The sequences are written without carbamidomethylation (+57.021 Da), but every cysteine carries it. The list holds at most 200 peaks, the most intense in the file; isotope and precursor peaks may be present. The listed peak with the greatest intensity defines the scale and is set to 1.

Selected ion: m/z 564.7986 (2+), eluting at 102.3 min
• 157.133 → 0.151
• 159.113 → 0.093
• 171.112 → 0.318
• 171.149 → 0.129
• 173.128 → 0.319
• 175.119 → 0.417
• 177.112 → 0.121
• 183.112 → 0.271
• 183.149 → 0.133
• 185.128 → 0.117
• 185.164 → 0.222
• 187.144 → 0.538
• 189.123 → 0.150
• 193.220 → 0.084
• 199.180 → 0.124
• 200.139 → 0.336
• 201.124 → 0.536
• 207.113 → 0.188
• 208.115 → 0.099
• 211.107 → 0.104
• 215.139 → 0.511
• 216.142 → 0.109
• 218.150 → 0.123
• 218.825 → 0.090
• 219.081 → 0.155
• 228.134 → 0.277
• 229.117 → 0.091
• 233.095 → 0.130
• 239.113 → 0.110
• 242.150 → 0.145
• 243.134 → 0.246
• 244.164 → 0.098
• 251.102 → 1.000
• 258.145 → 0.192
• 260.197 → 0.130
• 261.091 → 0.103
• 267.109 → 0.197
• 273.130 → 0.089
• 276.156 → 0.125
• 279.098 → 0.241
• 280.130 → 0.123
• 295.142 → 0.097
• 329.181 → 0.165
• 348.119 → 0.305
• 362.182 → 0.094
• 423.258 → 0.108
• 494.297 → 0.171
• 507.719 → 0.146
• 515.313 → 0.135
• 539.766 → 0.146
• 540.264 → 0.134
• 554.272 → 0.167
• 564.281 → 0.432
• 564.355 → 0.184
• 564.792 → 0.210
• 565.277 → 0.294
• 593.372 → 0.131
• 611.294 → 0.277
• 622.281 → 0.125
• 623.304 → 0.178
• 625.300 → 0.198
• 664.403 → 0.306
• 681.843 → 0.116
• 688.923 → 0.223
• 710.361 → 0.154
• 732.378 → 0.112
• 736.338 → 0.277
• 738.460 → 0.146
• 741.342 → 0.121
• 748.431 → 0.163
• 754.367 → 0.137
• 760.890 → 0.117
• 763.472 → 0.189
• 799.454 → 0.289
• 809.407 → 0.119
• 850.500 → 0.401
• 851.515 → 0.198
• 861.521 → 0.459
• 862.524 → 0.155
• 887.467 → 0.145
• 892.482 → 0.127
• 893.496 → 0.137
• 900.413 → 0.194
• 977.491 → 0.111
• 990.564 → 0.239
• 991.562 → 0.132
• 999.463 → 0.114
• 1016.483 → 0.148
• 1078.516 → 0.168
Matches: {"DYSVAVAYIK": "99%"}
Mass error: -3.2 ppm; Explained intensity: 17%; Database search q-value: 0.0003; Taxon: Aquifex aeolicus; Neutral mass: 1127.583 Da; Order taken from the database: D1-Y2, I9-K10
Ions assigned: 251.102 [a2], 850.500 [y8], 664.403 [y6], 348.119 [b3-H2O], 279.098 [b2], 763.472 [y7], 494.297 [y4], 593.372 [y5], 260.197 [y2], 423.258 [y3]

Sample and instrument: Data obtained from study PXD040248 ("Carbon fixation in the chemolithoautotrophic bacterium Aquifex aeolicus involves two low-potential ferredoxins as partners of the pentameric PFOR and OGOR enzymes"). The sample analysed here came from Aquifex aeolicus. Experimental condition: strain: VF5; material: cells; medium: SME mineral medium with thiosulfate under H2/CO2; time: late exponential phase; extract: total protein extract (5% SDS), S-Trap digestion. Digest: trypsin. Setup: Q Exactive, HCD.